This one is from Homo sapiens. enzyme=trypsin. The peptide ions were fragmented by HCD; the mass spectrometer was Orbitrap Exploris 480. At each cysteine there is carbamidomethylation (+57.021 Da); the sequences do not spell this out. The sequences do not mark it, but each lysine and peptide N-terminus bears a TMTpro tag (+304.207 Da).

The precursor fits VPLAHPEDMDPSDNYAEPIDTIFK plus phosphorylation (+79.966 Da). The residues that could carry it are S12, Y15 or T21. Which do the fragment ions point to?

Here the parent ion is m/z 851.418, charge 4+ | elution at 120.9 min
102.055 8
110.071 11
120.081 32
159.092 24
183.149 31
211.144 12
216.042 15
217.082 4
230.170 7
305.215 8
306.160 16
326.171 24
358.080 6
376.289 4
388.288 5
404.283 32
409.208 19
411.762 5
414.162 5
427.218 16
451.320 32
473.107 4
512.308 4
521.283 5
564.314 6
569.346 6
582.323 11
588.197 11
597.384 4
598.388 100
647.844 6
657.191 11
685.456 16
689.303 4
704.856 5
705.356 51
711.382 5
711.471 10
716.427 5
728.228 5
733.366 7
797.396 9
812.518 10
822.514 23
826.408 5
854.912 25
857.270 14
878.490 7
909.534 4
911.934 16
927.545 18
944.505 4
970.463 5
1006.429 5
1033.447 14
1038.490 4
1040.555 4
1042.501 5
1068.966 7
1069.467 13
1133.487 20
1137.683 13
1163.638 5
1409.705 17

Site: Y15. Peptide: VPLAHPEDMDPSDNY[+79.9663]AEPIDTIFK. Localization to Y15 is in line with b12^2 at 797.396, b13^2 at 854.912 and b14^2 at 911.934; localization to S12 is not. When tested against y5 at 927.545, b15^2 at 1033.447 and b17^2 at 1133.487, the placement at Y15 holds and the placement at T21 does not.

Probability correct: 99%
Matched peaks: 102.06 immonium E | 110.07 immonium H | 120.08 immonium F | 183.15 internal PL-28 | 211.14 internal PL | 216.04 immonium Y(ph) | 217.08 internal DT | 305.22 tag ion | 326.17 internal PID | 358.08 internal NY[+79.9663] | 376.29 a1 | 404.28 b1 | 411.76 b5^2 | 414.16 internal PSDN | 427.22 internal PIDT | 451.32 y1 | 473.11 internal DNY[+79.9663] | 512.31 y6-17^2 | 569.35 y7^2 | 582.32 b8^2 | 588.20 internal PEDMD | 598.39 y2 | 647.84 b9^2 | 657.19 internal PSDNY[+79.9663] | 685.46 b4 | 705.36 b10^2 | 711.47 y3 | 728.23 internal PSDNY[+79.9663]A | 797.40 b12^2 | 812.52 y4 | 822.51 b5 | 854.91 b13^2 | 909.53 y5-18 | 911.93 b14^2 | 927.55 y5 | 1033.45 b15^2 | 1068.97 b16^2 | 1069.47 b16^2 M+1 | 1133.49 b17^2 | 1137.68 y7 | 1163.64 b8 | 1409.71 b10